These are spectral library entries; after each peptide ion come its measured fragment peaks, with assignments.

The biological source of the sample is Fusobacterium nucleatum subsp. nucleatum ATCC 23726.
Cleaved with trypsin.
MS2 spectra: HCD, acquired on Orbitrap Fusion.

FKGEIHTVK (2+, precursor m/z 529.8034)
102.055 2 E immonium
110.071 5 H immonium
120.081 15 F immonium
129.066 3
129.102 100 y1-H2O
130.086 10 y1-NH3
133.043 4
136.076 8
147.113 17 y1
169.061 3
169.134 6
171.149 6
173.456 4
175.119 2
186.087 9
197.129 2
199.181 3
210.026 4
214.119 2
231.149 3
233.132 3
239.114 3
240.135 2
246.181 5 y2
258.145 7
259.145 3 b2-NH3
261.156 4
276.156 3
276.171 4 b2
347.229 5 y3
357.159 3
387.188 3
390.199 3
398.211 2 b7-H2O²⁺
407.217 2 b7²⁺
409.220 3
417.246 3
437.215 8 int GEIH
447.265 3 y8-H2O²⁺
447.756 4 y8-NH3²⁺
449.677 2
456.270 10 y8²⁺
466.278 5 y4-H2O
484.289 7 y4
520.252 6
532.273 4
538.263 11
597.373 6 y5
619.321 8
637.332 6
661.315 2
702.227 5
724.335 2
726.416 2 y6
747.416 2
762.365 3
765.427 11 y7-H2O
783.437 38 y7
801.295 3
817.443 3
862.428 3
875.448 3
898.347 2
911.533 3 y8
Est. probability: 0.99

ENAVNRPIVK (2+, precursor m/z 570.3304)
129.102 43 y1-H2O
130.086 56 y1-NH3
136.076 19
147.113 60 y1
157.097 26
173.129 19
173.453 10
175.108 27
175.119 14
185.092 69
199.072 12
203.103 17
212.103 14
218.150 12
226.083 32 b2-H2O
233.129 33
244.093 26 b2
246.182 27 y2
257.161 9
258.145 15
261.124 16
267.150 10
269.125 10
271.152 9
272.124 22
297.120 23 b3-H2O
311.172 20
315.131 18 b3
330.145 15
333.670 10 b6-H2O²⁺
351.167 12
354.166 17
390.167 10
390.211 11
425.707 43
448.788 8 y8²⁺
453.294 9
456.319 9 y4
460.218 10
461.247 50
505.809 9 y9²⁺
553.299 15
561.326 14 p-H2O²⁺
572.279 9
580.357 8
590.290 84
612.419 8 y5
666.332 10 b6-H2O
684.343 9 b6
709.438 10 y6-NH3
726.463 50 y6
753.353 80
825.532 40 y7
848.475 11
850.406 100
866.485 20 a8
876.469 14 b8-H2O
877.461 9 b8-NH3
894.481 17 b8
896.568 36 y8
937.438 61
947.541 11
965.554 19 a9
993.550 12 b9
Est. probability: 0.99

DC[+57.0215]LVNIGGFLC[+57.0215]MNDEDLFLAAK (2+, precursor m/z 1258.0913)
173.451 10
185.056 4
185.165 4 int LV-CO
200.140 12 y2-H2O
201.124 5 y2-NH3
213.160 5 int LV
214.119 8 int VN
218.150 14 y2
228.135 10 int NI
229.119 4 int DL
233.165 4 int FL-CO
246.128 8 int C[+57.0215]L-CO
248.070 12 a2
259.039 7
261.160 7 int FL
262.119 6 int GGF
274.123 11 int C[+57.0215]L
276.065 100 b2
280.130 4
289.188 21 y3
298.140 81
327.203 14 int LVN
332.197 4 int FLA
371.139 5 b3-H2O
373.191 9 int C[+57.0215]LV
375.203 6 int IGGF
376.118 4
389.150 81 b3
402.272 20 y4
406.122 5 int C[+57.0215]MN
412.184 4
444.224 4
457.212 5
458.172 5
460.223 7 a4
474.147 7 int NDED
488.218 26 b4
503.193 5
521.149 7 int C[+57.0215]MND
549.341 20 y5
557.239 8
585.235 8 b5-NH3
587.234 4
602.261 10 b5
650.192 4
662.425 16 y6
698.321 4 b6-NH3
715.346 15 b6
765.218 8
777.451 9 y7
861.280 4
878.306 8
906.494 9 y8
1021.520 7 y9
1025.372 5
1135.561 8 y10
1139.424 4
1266.602 8 y11
1426.633 9 y12
1539.716 5 y13
1540.722 5 y13 iso1
1578.837 9
1657.849 4
1800.826 9 y16
Est. probability: 0.99

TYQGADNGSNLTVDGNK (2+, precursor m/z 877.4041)
147.113 10 y1
173.453 10
175.119 3
181.097 5
186.087 11 int QG
192.102 5
193.097 3
201.124 5 int TV
212.103 3
226.119 6
237.124 100 a2
240.098 6
244.129 5 y2-NH3
257.125 9 int QGA
261.156 10 y2
265.119 18 b2
282.145 3
283.141 5
287.100 4 int DNG
292.130 12 int YQ
298.097 8
309.120 3
318.178 36 y3
349.152 4 int YQG
354.141 7
355.126 4
372.152 7 int QGAD
375.167 6 b3-H2O
377.146 4
393.177 8 b3
398.168 4
415.194 3 y4-H2O
416.178 5 y4-NH3
433.205 53 y4
450.199 4 b4
521.273 4
526.190 10
532.273 32 y5
554.294 3
601.259 3
615.310 4 y6-H2O
616.296 3 y6-NH3
633.321 36 y6
712.292 4
722.290 4
727.831 3
736.342 7 y15-H2O²⁺
746.405 14 y7
835.371 3
840.351 5
860.446 11 y8
940.407 3
947.478 10 y9
1004.500 20 y10
1057.581 20
1101.520 3 y11-NH3
1118.543 15 y11
1216.541 4 y12-NH3
1233.567 13 y12
1304.607 8 y13
1326.584 3
1344.607 5 y14-NH3
1361.627 21 y14
1472.664 6 y15-NH3
Est. probability: 0.99

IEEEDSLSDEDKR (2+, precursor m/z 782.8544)
173.448 16
173.457 23
175.119 35 y1
195.076 5
197.129 4
201.123 7 int SL
202.082 5
213.087 5
215.139 62 a2
218.096 3
231.098 9 int EE-CO
241.082 20 int EE-H2O
243.134 57 b2
245.077 8 int ED
246.091 17
246.182 4
259.093 20 int EE
278.632 3
295.185 5
301.151 4
303.214 100 y2
314.099 6
352.162 5
356.109 5 int EED-H2O
370.126 7 int EEE-H2O
372.177 15 b3
374.119 5 int EED
388.137 5 int EEE
399.187 5
409.155 6
418.241 8 y3
423.224 4
425.131 6
443.143 5
445.193 4 int EDSL
475.235 8 y8²⁺
485.151 4
507.204 5
537.269 5
538.198 10
547.285 23 y4
554.172 5
556.226 5
605.315 6
652.783 6 y11-H2O²⁺
662.312 17 y5
692.364 6
708.300 5
718.394 20
719.386 97
731.338 5 y6-H2O
749.344 66 y6
862.429 27 y7
949.461 48 y8
1046.477 5 y9-H2O
1047.464 4 y9-NH3
1064.488 46 y9
1099.020 3
1175.518 7 y10-H2O
1193.530 28 y10
1304.555 6 y11-H2O
1305.557 7 y11-NH3
1322.575 26 y11
1451.619 11 y12
Est. probability: 0.99